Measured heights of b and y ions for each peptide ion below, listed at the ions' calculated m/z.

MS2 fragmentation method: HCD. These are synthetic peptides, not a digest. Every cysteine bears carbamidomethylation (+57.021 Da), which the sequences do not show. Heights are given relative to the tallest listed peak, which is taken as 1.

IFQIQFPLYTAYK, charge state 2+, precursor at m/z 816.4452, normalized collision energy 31
[1371.731, 0.09] y11
[1243.672, 0.40] y10
[1130.588, 0.42] y9
[1002.529, 0.65] y8
[855.461, 1.00] y7
[777.429, 0.03] b6
[758.408, 0.06] y6
[645.324, 0.20] y5
[630.361, 0.04] b5
[622.340, 0.02] y10(2+)
[502.302, 0.09] b4
[482.261, 0.27] y4
[428.234, 0.03] y7(2+)
[389.218, 0.99] b3
[381.213, 0.11] y3
[310.176, 0.12] y2
[261.160, 0.41] b2
[147.113, 0.06] y1

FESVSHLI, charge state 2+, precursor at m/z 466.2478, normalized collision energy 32
[800.394, 0.02] b7
[784.420, 0.30] y7
[687.310, 0.07] b6
[655.377, 1.00] y6
[568.345, 0.12] y5
[550.251, 0.02] b5
[469.277, 0.51] y4
[382.245, 0.51] y3
[364.150, 0.09] b3
[344.158, 0.04] b6(2+)
[284.676, 0.02] y5(2+)
[277.118, 0.77] b2
[245.186, 0.10] y2
[132.102, 0.20] y1

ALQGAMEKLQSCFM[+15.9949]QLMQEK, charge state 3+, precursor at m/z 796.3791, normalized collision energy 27
[1558.706, 0.03] y12
[1445.622, 0.04] y11
[1317.564, 0.13] y10
[1230.532, 0.05] y9
[1157.598, 0.02] b11
[1102.004, 0.29] y18(2+)
[1070.501, 0.20] y8
[1037.975, 1.00] y17(2+)
[1009.464, 0.19] y16(2+)
[992.462, 0.02] b17(2+)
[973.946, 0.32] y15(2+)
[942.508, 0.08] b9
[926.941, 0.03] b16(2+)
[923.432, 0.11] y7
[908.426, 0.16] y14(2+)
[870.399, 0.04] b15(2+)
[843.904, 0.11] y13(2+)
[829.424, 0.03] b8
[806.370, 0.02] b14(2+)
[779.857, 0.02] y12(2+)
[776.397, 0.14] y6
[732.852, 0.02] b13(2+)
[723.315, 0.11] y11(2+)
[701.329, 0.05] b7
[659.285, 0.06] y10(2+)
[648.339, 0.12] y5
[615.769, 0.04] y9(2+)
[579.303, 0.01] b11(2+)
[572.286, 0.03] b6
[535.754, 0.07] y8(2+)
[535.254, 0.22] y4
[462.220, 0.04] y7(2+)
[441.246, 0.08] b5
[404.214, 0.14] y3
[370.208, 0.07] b4
[313.187, 0.24] b3
[276.155, 0.07] y2
[185.128, 0.32] b2
[147.113, 0.07] y1

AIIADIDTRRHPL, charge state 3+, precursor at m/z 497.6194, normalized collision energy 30
[710.407, 0.02] y12(2+)
[653.865, 1.00] y11(2+)
[597.323, 0.44] y10(2+)
[561.804, 0.09] y9(2+)
[504.291, 0.11] y8(2+)
[390.235, 0.11] y6(2+)
[298.213, 0.01] b3
[229.155, 0.02] y2
[185.128, 0.11] b2

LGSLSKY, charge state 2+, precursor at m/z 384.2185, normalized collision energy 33
[654.346, 0.72] y6
[597.324, 0.25] y5
[510.292, 0.18] y4
[397.208, 0.86] y3
[310.176, 1.00] y2
[299.166, 0.06] y5(2+)
[258.145, 0.30] b3
[255.650, 0.02] y4(2+)
[182.081, 0.40] y1
[171.113, 0.70] b2

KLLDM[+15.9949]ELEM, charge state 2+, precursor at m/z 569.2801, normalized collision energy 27
[988.502, 1.00] b8
[859.459, 0.83] b7
[783.290, 0.01] y6
[746.375, 0.68] b6
[617.333, 0.07] b5
[494.755, 0.05] b8(2+)
[470.297, 0.08] b4
[430.233, 0.05] b7(2+)
[392.185, 0.02] y3
[373.691, 0.10] b6(2+)
[355.270, 0.12] b3
[279.101, 0.14] y2
[242.186, 0.03] b2
[150.058, 0.83] y1

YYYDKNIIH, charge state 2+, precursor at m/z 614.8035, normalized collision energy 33
[1073.530, 0.04] b8
[1065.536, 0.07] y8
[960.446, 0.13] b7
[902.473, 0.41] y7
[847.362, 0.12] b6
[739.410, 0.22] y6
[733.319, 0.03] b5
[624.383, 0.15] y5
[605.224, 0.03] b4
[533.272, 0.19] y8(2+)
[496.288, 0.07] y4
[490.197, 0.02] b3
[451.740, 0.18] y7(2+)
[382.245, 0.04] y3
[370.208, 0.03] y6(2+)
[327.134, 0.26] b2
[312.695, 0.02] y5(2+)
[269.161, 0.15] y2
[156.077, 1.00] y1

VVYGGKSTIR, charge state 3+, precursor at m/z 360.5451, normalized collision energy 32
[881.484, 0.12] y8
[718.421, 1.00] y7
[661.399, 0.29] y6
[604.378, 0.10] y5
[490.780, 0.04] y9(2+)
[476.283, 0.84] y4
[441.246, 0.49] y8(2+)
[419.229, 0.02] b4
[389.251, 0.13] y3
[359.714, 0.51] y7(2+)
[331.203, 0.12] y6(2+)
[302.692, 0.06] y5(2+)
[288.203, 0.04] y2
[199.144, 0.11] b2
[175.119, 0.18] y1